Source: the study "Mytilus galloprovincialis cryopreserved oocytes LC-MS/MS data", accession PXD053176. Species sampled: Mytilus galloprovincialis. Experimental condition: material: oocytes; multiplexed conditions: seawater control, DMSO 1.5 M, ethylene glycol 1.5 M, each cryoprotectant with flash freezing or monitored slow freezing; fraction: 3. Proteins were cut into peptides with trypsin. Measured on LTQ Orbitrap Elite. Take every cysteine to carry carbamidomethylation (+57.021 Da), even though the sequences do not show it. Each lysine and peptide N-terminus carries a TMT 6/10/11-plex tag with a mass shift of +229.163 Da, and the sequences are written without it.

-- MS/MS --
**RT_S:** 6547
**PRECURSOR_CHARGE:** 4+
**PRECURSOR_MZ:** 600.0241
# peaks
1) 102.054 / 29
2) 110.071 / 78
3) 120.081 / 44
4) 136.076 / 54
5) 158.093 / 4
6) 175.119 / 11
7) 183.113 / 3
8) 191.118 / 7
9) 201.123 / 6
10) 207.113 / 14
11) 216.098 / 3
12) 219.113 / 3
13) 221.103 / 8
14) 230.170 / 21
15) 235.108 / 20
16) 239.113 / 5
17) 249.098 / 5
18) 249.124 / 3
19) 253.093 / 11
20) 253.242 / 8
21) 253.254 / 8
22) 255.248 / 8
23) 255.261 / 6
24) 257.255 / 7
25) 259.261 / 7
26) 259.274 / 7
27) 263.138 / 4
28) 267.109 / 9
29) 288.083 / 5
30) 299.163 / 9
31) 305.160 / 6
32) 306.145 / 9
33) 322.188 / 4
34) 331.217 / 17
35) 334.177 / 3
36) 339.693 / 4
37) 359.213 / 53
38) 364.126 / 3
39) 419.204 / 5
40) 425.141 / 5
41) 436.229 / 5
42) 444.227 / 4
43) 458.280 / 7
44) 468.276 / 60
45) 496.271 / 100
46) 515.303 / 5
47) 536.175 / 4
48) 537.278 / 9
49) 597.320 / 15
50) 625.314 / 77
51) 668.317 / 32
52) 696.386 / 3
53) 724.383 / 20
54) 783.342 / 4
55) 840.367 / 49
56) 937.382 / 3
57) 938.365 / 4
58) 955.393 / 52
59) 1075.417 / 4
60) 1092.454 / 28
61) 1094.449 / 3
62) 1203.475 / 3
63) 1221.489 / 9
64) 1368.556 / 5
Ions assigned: y1 +R 175.12 | y2 +F 322.19 | y3 +N 436.23 | y4 +T 537.28 | y5 +M 668.32 | y6 +D 783.34 | y7 +G 840.37 | y8 +N(+0.98) 955.39 | y9 +H 1092.45 | y10 +E 1221.49 | y11 +F 1368.56 | b1 +Q(+0.98) 359.21 | b2 +H 496.27 | b3 +E 625.31 | b4 +V 724.38 | b5^2 +Y 444.23 | y1-NH3 158.09 | y2-NH3 305.16 | y3-NH3 419.20 | y8-H2O 937.38 | y8-NH3 938.37 | y9-NH3 1075.42 | y10-H2O 1203.48 | a1 331.22 | a2 468.28 | a3 597.32 | a4 696.39 | AF-CO internal 191.12 | YA-CO internal 207.11 | TN internal 216.10 | AF internal 219.11 | YA internal 235.11 | HE-CO internal 239.11 | HE-H2O internal 249.10 | HN(+0.98) internal 253.09 | VY internal 263.14 | HE internal 267.11 | N(+0.98)GD internal 288.08 | YAA internal 306.15 | VYA internal 334.18 | HN(+0.98)GD internal 425.14 | imm E 102.05 | imm H 110.07 | imm F 120.08 | imm Y 136.08 | tag ion 230.17
Sequences that fit:
* Q(+0.98)HEVYAAFEHN(+0.98)GDMTNFR (99%)
Modifications: deamidation on Q1 and deamidation on N11 | Elemental formula: C102[13C]4H150N27[15N]O34S | Calculated mass: 2396.0694 Da | Mass error: -0.9 ppm | Matched intensity: 90% | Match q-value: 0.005 | Protein match: Vitellinogen open beta-sheet domain-containing protein (MGAL_10B011716, A0A8B6HL13) | Location: 2546-2563 | Organism: Mytilus galloprovincialis | Stretches of unproven order: none